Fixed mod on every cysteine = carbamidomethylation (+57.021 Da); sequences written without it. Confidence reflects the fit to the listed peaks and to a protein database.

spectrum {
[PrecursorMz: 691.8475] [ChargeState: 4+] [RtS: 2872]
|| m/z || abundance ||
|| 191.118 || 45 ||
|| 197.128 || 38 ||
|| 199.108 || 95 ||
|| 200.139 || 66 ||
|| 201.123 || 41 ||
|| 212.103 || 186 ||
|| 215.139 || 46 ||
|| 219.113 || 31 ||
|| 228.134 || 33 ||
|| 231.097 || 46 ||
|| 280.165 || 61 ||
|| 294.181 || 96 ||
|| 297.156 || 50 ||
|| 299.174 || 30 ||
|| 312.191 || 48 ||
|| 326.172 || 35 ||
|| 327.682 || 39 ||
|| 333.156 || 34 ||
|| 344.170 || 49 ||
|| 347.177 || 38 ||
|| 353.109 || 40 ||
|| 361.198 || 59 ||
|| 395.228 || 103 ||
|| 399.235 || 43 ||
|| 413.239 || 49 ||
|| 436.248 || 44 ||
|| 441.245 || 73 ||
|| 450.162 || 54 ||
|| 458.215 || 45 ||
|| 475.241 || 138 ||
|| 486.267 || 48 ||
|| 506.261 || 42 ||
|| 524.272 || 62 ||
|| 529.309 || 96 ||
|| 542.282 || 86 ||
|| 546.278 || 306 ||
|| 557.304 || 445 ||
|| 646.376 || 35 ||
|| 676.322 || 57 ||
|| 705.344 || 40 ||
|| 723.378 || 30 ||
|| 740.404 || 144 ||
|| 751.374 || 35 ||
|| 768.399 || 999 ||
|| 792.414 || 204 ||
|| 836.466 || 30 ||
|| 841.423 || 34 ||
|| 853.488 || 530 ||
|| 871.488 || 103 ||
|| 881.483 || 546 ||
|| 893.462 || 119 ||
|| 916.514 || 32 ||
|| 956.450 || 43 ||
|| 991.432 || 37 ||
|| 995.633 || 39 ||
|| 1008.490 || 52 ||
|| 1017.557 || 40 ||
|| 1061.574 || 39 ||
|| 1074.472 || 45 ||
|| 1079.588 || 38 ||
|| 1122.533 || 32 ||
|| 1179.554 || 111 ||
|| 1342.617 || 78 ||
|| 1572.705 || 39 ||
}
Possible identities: {"RLESAPNIPTLTEYGNDTVFANWR": "99%"}
Modifications: none
Molecular formula: C123H186N34O39
Calculated mass: 2763.3616 Da
Precursor error: -0.3 ppm
Share of listed intensity explained: 85%
From protein: Exported protein (VSAL_I2192, B6EIK7)
Organism: Aliivibrio salmonicida
Measured neutral mass: 2763.361 Da
Assignments:
191.118 → b3-H2O++
197.128 → int(TL-H2O)
199.108 → int(PT)
200.139 → int(NI-CO)
201.123 → int(TV)
212.103 → int(PN)
215.139 → int(TL)
219.113 → int(FA)
228.134 → int(NI)
231.097 → int(TE)
294.181 → int(IPT-H2O)
312.191 → int(IPT)
327.682 → b6++
333.156 → int(FAN)
344.170 → y2-NH3
347.177 → y5++
361.198 → y2
399.235 → b3
413.239 → int(PTLT)
441.245 → b8++
450.162 → int(YGND)
458.215 → y3-NH3
475.241 → y3
486.267 → b4
529.309 → a5
542.282 → int(PTLTE)
546.278 → y4
557.304 → b5
676.322 → y5-NH3
705.344 → int(PTLTEY)
740.404 → a7
751.374 → b7-NH3
768.399 → b7
792.414 → y6
853.488 → a8
881.483 → b8
893.462 → y7
1008.490 → y8
1061.574 → b10-H2O
1079.588 → b10
1122.533 → y9
1179.554 → y10
1342.617 → y11
1572.705 → y13

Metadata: Organism of origin: Aliivibrio salmonicida LFI1238. Sample details: strain: LFI1238; medium: minimal medium with 1% beta-chitin as sole carbon source; time: mid-exponential phase. Protein cleavage by trypsin. Which instrument and fragmentation? Q Exactive and HCD.